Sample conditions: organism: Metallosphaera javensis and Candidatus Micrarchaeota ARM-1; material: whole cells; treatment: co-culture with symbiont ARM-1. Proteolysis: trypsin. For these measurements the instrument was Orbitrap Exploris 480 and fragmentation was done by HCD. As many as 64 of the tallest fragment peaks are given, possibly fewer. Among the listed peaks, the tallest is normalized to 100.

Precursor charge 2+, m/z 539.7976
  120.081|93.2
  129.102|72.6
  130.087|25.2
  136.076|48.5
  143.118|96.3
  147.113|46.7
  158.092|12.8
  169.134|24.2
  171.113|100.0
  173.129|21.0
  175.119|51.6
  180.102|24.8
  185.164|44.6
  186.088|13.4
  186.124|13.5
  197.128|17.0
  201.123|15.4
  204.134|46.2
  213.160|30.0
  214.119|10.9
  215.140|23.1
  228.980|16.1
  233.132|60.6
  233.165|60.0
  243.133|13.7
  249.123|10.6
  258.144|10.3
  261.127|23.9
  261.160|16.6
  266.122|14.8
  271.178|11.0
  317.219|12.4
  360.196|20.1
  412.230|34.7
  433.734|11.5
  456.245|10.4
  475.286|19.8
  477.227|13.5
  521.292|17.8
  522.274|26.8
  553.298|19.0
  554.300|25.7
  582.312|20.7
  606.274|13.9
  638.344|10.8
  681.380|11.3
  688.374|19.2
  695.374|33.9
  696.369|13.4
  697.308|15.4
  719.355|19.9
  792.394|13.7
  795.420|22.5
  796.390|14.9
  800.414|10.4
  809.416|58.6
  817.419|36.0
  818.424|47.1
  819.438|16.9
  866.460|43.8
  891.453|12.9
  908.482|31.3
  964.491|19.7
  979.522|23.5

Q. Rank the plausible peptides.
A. VAVNGYGTIGK
Match probability: 0.99
Also possible: n/a

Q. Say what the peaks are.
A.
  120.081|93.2 ?
  129.102|72.6 y1-H2O
  130.087|25.2 y1-NH3
  136.076|48.5 immonium Y
  143.118|96.3 a2
  147.113|46.7 y1
  158.092|12.8 ?
  169.134|24.2 ?
  171.113|100.0 b2
  173.129|21.0 ?
  175.119|51.6 ?
  180.102|24.8 ?
  185.164|44.6 ?
  186.088|13.4 ?
  186.124|13.5 y2-H2O
  197.128|17.0 ?
  201.123|15.4 ?
  204.134|46.2 y2
  213.160|30.0 ?
  214.119|10.9 ?
  215.140|23.1 ?
  228.980|16.1 ?
  233.132|60.6 ?
  233.165|60.0 ?
  243.133|13.7 ?
  249.123|10.6 ?
  258.144|10.3 ?
  261.127|23.9 ?
  261.160|16.6 ?
  266.122|14.8 ?
  271.178|11.0 ?
  317.219|12.4 y3
  360.196|20.1 ?
  412.230|34.7 ?
  433.734|11.5 ?
  456.245|10.4 ?
  475.286|19.8 y5
  477.227|13.5 ?
  521.292|17.8 ?
  522.274|26.8 ?
  553.298|19.0 ?
  554.300|25.7 ?
  582.312|20.7 ?
  606.274|13.9 ?
  638.344|10.8 ?
  681.380|11.3 ?
  688.374|19.2 ?
  695.374|33.9 y7
  696.369|13.4 ?
  697.308|15.4 ?
  719.355|19.9 ?
  792.394|13.7 y8-NH3
  795.420|22.5 ?
  796.390|14.9 ?
  800.414|10.4 ?
  809.416|58.6 y8
  817.419|36.0 ?
  818.424|47.1 ?
  819.438|16.9 ?
  866.460|43.8 ?
  891.453|12.9 y9-NH3
  908.482|31.3 y9
  964.491|19.7 ?
  979.522|23.5 y10

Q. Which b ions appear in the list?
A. b2.

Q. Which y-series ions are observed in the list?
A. y1, y2, y3, y5, y7, y8, y9 and y10.